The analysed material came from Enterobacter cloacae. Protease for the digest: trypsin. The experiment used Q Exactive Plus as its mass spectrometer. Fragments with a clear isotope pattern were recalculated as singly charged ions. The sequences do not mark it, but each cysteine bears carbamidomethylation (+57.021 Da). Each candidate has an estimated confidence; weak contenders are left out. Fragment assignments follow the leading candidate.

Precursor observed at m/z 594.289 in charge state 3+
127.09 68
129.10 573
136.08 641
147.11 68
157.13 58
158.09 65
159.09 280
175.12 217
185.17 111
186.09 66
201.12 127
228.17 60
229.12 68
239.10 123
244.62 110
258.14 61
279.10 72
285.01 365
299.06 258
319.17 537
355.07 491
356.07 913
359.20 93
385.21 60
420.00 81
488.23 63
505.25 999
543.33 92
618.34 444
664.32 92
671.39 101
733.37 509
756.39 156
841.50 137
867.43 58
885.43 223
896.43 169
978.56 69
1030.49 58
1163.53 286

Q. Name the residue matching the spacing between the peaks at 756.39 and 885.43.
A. Measured gap 129.04 versus residue mass 129.04: a match to glutamate (E).

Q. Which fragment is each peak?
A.
y(1) +R: 175.12
y(3) +GS: 319.17
y(4) +W: 505.25
y(5) +L: 618.34
y(6) +D: 733.37
y(7) +Y: 896.43
b(2) +VK: 228.17
b(7): 756.39
b(8) +E: 885.43
b(10) +YD: 1163.53
y(1)-NH3: 158.09
y(4)-NH3: 488.23
y(4)-NH3^2: 244.62
b(8)-H2O: 867.43
b(9)-H2O: 1030.49
int NA: 186.09
int VE-CO: 201.12
int VE: 229.12
int YD: 279.10
imm. Y: 136.08
imm. W: 159.09

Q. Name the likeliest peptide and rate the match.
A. VKVENADEYDLWGSR [98%]

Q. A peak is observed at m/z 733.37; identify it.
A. m/z 733.37 = y(6); the last 6 residues (DLWGSR), charge 1+.